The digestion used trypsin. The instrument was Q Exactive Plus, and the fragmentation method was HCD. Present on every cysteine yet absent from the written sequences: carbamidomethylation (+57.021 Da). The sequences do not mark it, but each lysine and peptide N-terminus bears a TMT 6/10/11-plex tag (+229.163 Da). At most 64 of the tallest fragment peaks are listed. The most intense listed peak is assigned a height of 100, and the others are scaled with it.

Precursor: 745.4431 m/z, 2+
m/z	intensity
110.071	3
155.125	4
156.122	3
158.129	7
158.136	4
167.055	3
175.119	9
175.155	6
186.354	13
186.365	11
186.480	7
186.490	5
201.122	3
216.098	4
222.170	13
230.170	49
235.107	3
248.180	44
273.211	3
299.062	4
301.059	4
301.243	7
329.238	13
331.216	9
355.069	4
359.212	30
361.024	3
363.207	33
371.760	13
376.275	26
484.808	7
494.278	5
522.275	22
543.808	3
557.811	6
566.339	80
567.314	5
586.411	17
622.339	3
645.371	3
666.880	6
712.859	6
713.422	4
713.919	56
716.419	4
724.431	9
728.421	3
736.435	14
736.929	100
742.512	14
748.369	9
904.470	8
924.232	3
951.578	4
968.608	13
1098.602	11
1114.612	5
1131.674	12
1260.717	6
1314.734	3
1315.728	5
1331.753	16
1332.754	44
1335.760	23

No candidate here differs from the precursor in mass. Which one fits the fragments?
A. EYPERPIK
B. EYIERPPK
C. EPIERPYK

Choice A, EYPERPIK.

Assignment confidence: 0.90
Annotation: 230.170 = whole tag, 331.216 = a1, 359.212 = b1, 371.760 = y4^2, 376.275 = y1, 484.808 = y6^2, 494.278 = a2, 522.275 = b2, 557.811 = b7^2, 566.339 = y7^2, 586.411 = y3, 736.435 = precursor-18^2, 736.929 = precursor-17^2, 742.512 = y4, 748.369 = b4, 904.470 = b5, 951.578 = y6-17, 968.608 = y6, 1114.612 = b7, 1131.674 = y7